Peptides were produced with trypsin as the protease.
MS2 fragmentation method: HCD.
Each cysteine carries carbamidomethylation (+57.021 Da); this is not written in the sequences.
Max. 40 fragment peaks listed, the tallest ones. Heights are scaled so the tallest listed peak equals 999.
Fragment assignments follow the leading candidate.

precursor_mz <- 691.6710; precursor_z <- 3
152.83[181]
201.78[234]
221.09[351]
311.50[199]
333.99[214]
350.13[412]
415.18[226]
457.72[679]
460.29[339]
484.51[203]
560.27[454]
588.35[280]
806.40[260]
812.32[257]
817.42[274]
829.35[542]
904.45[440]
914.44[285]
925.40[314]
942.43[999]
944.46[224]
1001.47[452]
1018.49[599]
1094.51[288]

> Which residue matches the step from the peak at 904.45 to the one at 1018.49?
The difference is 114.04, which corresponds to asparagine (N), residue mass 114.04.

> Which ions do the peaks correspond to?
460.29 y(4)
588.35 y(5) +Q
817.42 y(7) +ND
904.45 y(8) +S
1018.49 y(9) +N
221.09 b(2) +YG
350.13 b(3) +E
829.35 b(7)
415.18 b(7)++
942.43 b(8) +L
1001.47 y(9)-NH3
812.32 b(7)-NH3
925.40 b(8)-NH3
914.44 a(8)

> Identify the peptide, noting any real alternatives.
YGEIHDNLLNSNDQGQKK
Probability correct: 0.99

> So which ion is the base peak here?
Ion b(8) is the peak at m/z 942.43: the first 8 residues (YGEIHDNL), charge 1+.

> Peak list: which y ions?
y4, y5, y7, y8 and y9.